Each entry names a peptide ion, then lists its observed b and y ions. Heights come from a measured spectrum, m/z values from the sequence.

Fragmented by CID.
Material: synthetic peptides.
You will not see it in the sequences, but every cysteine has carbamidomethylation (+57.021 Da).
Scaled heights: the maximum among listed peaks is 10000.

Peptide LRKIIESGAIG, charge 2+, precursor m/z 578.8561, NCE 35
```text
#1 189.123; 300 y2
#2 270.192; 300 b2
#3 377.253; 200 b6^2
#4 398.287; 400 b3
#5 404.214; 200 y5
#6 420.769; 300 b7^2
#7 449.279; 300 b8^2
#8 484.798; 5601 b9^2
#9 511.371; 800 b4
#10 533.257; 600 y6
#11 541.340; 10000 b10^2
#12 624.456; 1700 b5
#13 646.341; 200 y7
#14 753.498; 2100 b6
#15 840.530; 500 b7
#16 887.520; 100 y9
#17 897.552; 300 b8
#18 968.589; 2200 b9
```

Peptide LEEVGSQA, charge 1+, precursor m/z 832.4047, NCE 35
```text
#1 243.134; 300 b2
#2 305.146; 200 y3
#3 362.167; 800 y4
#4 372.177; 1200 b3
#5 461.235; 3101 y5
#6 471.245; 1899 b4
#7 528.266; 1100 b5
#8 590.278; 2400 y6
#9 615.298; 2900 b6
#10 719.321; 200 y7
#11 743.357; 10000 b7
```

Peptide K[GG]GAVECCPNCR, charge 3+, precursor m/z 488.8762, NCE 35
```text
#1 175.119; 100 y1
#2 273.626; 2100 y4^2
#3 300.167; 200 b2
#4 335.150; 200 y2
#5 353.642; 1400 y5^2
#6 371.204; 200 b3
#7 380.176; 1400 b6^2
#8 433.657; 1400 y6^2
#9 449.193; 600 y3
#10 460.192; 10000 b7^2
#11 470.272; 2200 b4
#12 508.718; 1200 b8^2
#13 546.245; 7500 y4
#14 547.712; 500 y8^2
#15 565.740; 300 b9^2
#16 583.231; 500 y9^2
#17 599.315; 1000 b5
#18 611.742; 100 y10^2
#19 645.755; 200 b10^2
#20 706.276; 1000 y5
#21 759.345; 400 b6
#22 919.376; 600 b7
```

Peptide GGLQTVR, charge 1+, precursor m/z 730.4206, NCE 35
```text
#1 228.134; 3921 b3
#2 274.187; 5098 y2
#3 356.193; 5688 b4
#4 375.235; 4509 y3
#5 457.241; 7256 b5
#6 503.294; 9019 y4
#7 556.309; 7061 b6
#8 616.378; 10000 y5
#9 673.399; 1960 y6
```

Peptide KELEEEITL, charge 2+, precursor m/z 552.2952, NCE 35
```text
#1 233.150; 4900 y2
#2 346.234; 500 y3
#3 371.229; 600 b3
#4 436.224; 400 b7^2
#5 475.276; 1200 y4
#6 486.748; 7402 b8^2
#7 500.271; 1300 b4
#8 604.319; 700 y5
#9 629.314; 1600 b5
#10 733.361; 400 y6
#11 758.357; 1500 b6
#12 846.445; 200 y7
#13 871.441; 10000 b7
#14 972.488; 5200 b8
```

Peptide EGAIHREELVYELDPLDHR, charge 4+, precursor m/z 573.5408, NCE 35
```text
#1 175.119; 300 y1
#2 214.106; 100 y3^2
#3 258.108; 200 b3
#4 289.156; 100 y7^3
#5 312.178; 2800 y2
#6 319.174; 10000 y5^2
#7 345.845; 200 b9^3
#8 371.193; 300 b4
#9 376.688; 1200 y6^2
#10 386.524; 100 y9^3
#11 397.201; 100 b7^2
#12 427.205; 3401 y3
#13 433.230; 400 y7^2
#14 457.242; 100 y11^3
#15 461.723; 200 b8^2
#16 476.237; 300 b12^3
#17 497.751; 200 y8^2
#18 500.256; 200 y12^3
#19 508.251; 700 b5
#20 513.932; 300 b13^3
#21 518.265; 700 b9^2
#22 540.289; 1400 y4
#23 543.270; 400 y13^3
#24 552.274; 1200 b14^3
#25 567.799; 700 b10^2
#26 579.283; 300 y9^2
#27 584.625; 200 b15^3
#28 595.304; 300 y14^3
#29 622.320; 100 b16^3
#30 628.817; 300 y10^2
#31 637.342; 3899 y5
#32 640.990; 1100 y15^3
#33 649.330; 700 b11^2
#34 678.685; 600 y16^3
#35 685.359; 200 y11^2
#36 702.364; 300 y17^3
#37 706.348; 800 b18^3
#38 713.852; 3201 b12^2
#39 721.371; 300 y18^3
#40 749.880; 400 y12^2
#41 752.369; 1200 y6
#42 770.394; 1600 b13^2
#43 793.395; 300 b7
#44 814.402; 100 y13^2
#45 827.907; 7402 b14^2
#46 865.453; 200 y7
#47 876.434; 500 b15^2
#48 932.976; 200 b16^2
#49 990.489; 500 b17^2
#50 1017.524; 100 y16^2
#51 1134.590; 400 b10
```

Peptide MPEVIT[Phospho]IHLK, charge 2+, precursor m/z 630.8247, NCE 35
```text
#1 229.101; 4800 b2
#2 260.197; 1200 y2
#3 346.181; 200 y5^2
#4 358.143; 4399 b3
#5 397.256; 4900 y3
#6 402.723; 200 y6^2
#7 452.257; 500 y7^2
#8 457.212; 4500 b4
#9 501.230; 1700 b8^2
#10 510.340; 3501 y4
#11 516.778; 10000 y8^2
#12 557.772; 1700 b9^2
#13 565.305; 9702 y9^2
#14 570.296; 2700 b5
#15 691.354; 5000 y5
#16 751.310; 500 b6
#17 804.438; 5298 y6
#18 864.394; 1200 b7
#19 903.506; 3701 y7
#20 1001.453; 1700 b8
#21 1032.549; 2500 y8
#22 1114.537; 1300 b9
#23 1129.602; 1300 y9
```

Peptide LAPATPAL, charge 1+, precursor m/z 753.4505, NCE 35
```text
#1 300.192; 1700 y3
#2 401.239; 600 y4
#3 454.266; 3201 b5
#4 472.277; 200 y5
#5 551.319; 1700 b6
#6 569.329; 10000 y6
#7 622.356; 1400 b7
#8 640.366; 400 y7
```

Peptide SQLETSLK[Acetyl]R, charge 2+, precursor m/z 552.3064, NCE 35
```text
#1 175.119; 600 y1
#2 216.098; 4299 b2
#3 329.182; 2200 b3
#4 345.224; 1600 y2
#5 444.761; 600 y7^2
#6 458.309; 3701 y3
#7 508.790; 300 y8^2
#8 545.341; 2500 y4
#9 559.272; 200 b5
#10 646.388; 5698 y5
#11 759.388; 500 b7
#12 775.431; 5601 y6
#13 888.515; 10000 y7
#14 929.494; 1400 b8
```